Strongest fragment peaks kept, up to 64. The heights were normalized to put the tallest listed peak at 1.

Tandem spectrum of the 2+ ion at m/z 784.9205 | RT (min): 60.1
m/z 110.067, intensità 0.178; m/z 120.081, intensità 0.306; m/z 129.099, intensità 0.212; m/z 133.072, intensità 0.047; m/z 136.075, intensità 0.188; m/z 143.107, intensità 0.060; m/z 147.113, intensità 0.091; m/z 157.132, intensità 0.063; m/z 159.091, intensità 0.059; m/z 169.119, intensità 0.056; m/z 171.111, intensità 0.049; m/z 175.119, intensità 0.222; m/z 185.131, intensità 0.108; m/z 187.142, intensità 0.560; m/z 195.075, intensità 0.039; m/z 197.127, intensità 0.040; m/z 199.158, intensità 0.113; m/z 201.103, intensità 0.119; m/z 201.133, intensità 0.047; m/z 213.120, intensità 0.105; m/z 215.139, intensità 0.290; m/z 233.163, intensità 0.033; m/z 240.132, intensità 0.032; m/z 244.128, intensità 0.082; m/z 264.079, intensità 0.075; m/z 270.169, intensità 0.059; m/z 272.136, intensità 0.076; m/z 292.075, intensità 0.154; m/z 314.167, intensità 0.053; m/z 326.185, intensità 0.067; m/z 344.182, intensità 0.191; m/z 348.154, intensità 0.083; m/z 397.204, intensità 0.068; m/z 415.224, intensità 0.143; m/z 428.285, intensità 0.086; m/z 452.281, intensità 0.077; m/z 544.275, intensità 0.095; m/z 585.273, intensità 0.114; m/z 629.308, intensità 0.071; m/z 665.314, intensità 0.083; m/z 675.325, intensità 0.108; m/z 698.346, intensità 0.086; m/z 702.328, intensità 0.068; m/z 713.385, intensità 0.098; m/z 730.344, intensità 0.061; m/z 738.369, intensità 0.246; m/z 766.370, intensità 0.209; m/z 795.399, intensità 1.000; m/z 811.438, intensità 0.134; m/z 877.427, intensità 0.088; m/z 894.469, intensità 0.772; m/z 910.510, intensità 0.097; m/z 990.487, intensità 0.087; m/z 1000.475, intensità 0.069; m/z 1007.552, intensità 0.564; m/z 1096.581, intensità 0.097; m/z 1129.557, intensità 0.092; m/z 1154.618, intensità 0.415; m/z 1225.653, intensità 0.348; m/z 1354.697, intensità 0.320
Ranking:
1) TIEAFLVGSEALYR	99%
Modifications: none; Calculated monoisotopic mass: 1567.8246 Da; Precursor error: +1.2 ppm; Cleavages seen: 7 of 13; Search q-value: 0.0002; Measured neutral mass: 1567.826 Da; Order not fixed by the main ion series: T1-I2, G8-Y13
Marked peaks:
175.119 → y1
795.399 → y7
894.469 → y8
1007.552 → y9
1154.618 → y10
1225.653 → y11
1354.697 → y12
215.139 → b2
344.182 → b3
415.224 → b4
197.127 → b2-H2O
397.204 → b4-H2O
544.275 → b5-H2O
187.142 → a2
244.128 → internal VGS
348.154 → internal EAF
120.081 → imm. F
136.075 → imm. Y

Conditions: Digest: trypsin.